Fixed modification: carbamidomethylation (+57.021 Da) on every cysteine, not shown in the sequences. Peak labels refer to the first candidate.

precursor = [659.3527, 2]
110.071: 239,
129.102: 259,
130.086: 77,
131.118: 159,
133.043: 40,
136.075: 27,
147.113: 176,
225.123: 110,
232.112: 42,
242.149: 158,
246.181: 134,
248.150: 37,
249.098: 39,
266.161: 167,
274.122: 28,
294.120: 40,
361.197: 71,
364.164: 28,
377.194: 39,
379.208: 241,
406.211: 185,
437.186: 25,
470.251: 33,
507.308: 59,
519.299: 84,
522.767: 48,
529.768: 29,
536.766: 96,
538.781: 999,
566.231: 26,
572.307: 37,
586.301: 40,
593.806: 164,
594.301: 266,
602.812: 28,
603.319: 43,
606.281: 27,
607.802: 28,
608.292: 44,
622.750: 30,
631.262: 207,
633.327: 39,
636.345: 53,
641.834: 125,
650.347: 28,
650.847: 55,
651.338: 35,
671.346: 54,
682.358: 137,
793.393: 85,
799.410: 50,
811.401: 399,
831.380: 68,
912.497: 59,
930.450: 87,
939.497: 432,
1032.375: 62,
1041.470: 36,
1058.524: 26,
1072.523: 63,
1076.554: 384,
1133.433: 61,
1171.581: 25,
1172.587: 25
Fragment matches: 110.071 (H immonium); 129.102 (y1-H2O); 130.086 (y1-NH3); 133.043 (C(cam) immonium); 136.075 (Y immonium); 147.113 (y1); 225.123 (b2-NH3); 242.149 (b2); 246.181 (y2); 266.161 (int. HK); 274.122 (int. LC); 361.197 (b3-H2O); 379.208 (b3); 406.211 (y3); 437.186 (int. YLC); 470.251 (y7²⁺); 507.308 (b4); 519.299 (y4); 536.766 (b8²⁺); 538.781 (y8²⁺); 566.231 (int. EYLC); 586.301 (b9²⁺); 593.806 (y9-H2O²⁺); 594.301 (y9-NH3²⁺); 602.812 (y9²⁺); 636.345 (b5); 650.347 (prec-H2O²⁺); 682.358 (y5); 793.393 (y6-H2O); 799.410 (b6); 811.401 (y6); 912.497 (b7); 939.497 (y7); 1072.523 (b8); 1076.554 (y8)
Peptide: LQHKEYLCVK
How sure: secure
Mods: only the fixed ones; Chemical formula: C59H96N16O16S; Precursor error: -0.2 ppm; Share of listed intensity explained: 77%

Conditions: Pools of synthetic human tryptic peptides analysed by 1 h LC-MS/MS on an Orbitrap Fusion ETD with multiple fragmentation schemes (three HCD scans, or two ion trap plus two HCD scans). Conditions of this sample: run type: standard. Ion dissociation was performed by HCD. Origin: chemical peptide synthesis.